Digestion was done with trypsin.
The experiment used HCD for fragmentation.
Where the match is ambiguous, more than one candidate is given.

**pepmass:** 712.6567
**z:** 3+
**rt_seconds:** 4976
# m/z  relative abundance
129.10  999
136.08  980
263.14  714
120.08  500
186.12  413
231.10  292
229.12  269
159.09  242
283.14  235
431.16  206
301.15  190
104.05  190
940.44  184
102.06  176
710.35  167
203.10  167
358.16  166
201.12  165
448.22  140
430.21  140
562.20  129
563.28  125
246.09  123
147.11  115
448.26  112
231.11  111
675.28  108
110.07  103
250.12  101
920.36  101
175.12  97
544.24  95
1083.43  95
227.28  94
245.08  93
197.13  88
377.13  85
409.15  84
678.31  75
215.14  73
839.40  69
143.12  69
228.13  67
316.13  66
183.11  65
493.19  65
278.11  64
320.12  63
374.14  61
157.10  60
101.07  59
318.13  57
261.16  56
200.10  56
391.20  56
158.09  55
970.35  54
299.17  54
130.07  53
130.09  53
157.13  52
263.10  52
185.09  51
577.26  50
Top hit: IDEWMMNYLTEFDGKPF
How sure: confident
Calculated mass: 2134.9380 Da; Error: +4.8 ppm; Share of listed intensity explained: 71%; Bond coverage: 12 of 16; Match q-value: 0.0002; Peptide ends: one end was not made by the enzyme
Peaks accounted for: 263.14 = y2, 448.26 = y4, 563.28 = y5, 710.35 = y6, 839.40 = y7, 940.44 = y8, 229.12 = b2, 358.16 = b3, 544.24 = b4, 675.28 = b5, 920.36 = b7, 1083.43 = b8, 201.12 = a2, 186.12 = int(GK), 197.13 = int(LT-H2O), 203.10 = int(TE-CO), 215.14 = int(LT), 231.10 = int(TE), 245.08 = int(DE), 246.09 = int(MN), 250.12 = int(NY-CO), 263.10 = int(FD), 278.11 = int(NY), 301.15 = int(DGK), 316.13 = int(EW), 318.13 = int(WM), 320.12 = int(FDG), 377.13 = int(MMN), 391.20 = int(NYL), 409.15 = int(MNY), 431.16 = int(DEW), 448.22 = int(FDGK), 493.19 = int(TEFD), 562.20 = int(DEWM), 102.06 = imm. E, 104.05 = imm. M, 120.08 = imm. F, 136.08 = imm. Y, 159.09 = imm. W